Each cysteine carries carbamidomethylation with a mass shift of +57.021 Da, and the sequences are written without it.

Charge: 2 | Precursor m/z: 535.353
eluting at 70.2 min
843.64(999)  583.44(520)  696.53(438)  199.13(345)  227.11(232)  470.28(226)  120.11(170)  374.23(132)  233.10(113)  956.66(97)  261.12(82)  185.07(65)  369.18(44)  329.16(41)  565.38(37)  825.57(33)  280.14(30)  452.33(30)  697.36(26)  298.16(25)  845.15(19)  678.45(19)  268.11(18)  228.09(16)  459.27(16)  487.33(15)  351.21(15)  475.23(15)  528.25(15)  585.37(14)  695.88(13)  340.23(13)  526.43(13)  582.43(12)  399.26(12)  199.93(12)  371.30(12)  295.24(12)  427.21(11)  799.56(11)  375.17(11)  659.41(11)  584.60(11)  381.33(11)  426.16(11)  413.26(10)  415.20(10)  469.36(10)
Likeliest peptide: LLFLLTALR(+10.01), 99%
Mods: a heavy SILAC label on R9; Monoisotopic mass: 1068.6935 Da; Bond coverage: 8 of 8; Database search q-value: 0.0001; Observed mass: 1068.691 Da; Residues the ladder does not order: none
Fragment matches:
ion	m/z
immonium F	120.11
y_1	185.07
a_2	199.13
b_2	227.11
y_2-H2O	280.14
y_2	298.16
y_3	369.18
b_3	374.23
b_3 isotope	375.17
y_4-H2O	452.33
y_4	470.28
y_5-H2O	565.38
y_5	583.44
y_5 isotope	584.60
y_6	696.53
y_6 isotope	697.36
y_7-H2O	825.57
y_7	843.64
y_8	956.66

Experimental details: Organism(s): Homo sapiens. Conditions of this sample: strain: HEK293 Flp-In T-REx; material: whole cell lysate; medium: SILAC DMEM high glucose with 10% dialyzed FBS; time: 72 h after siRNA transfection; silac mix: TRABD siRNA versus non-targeting siRNA. Proteins were digested with trypsin. Spectra were acquired by HCD fragmentation; the instrument was Orbitrap Ascend. The fragment scans are low resolution (about ±0.5 m/z).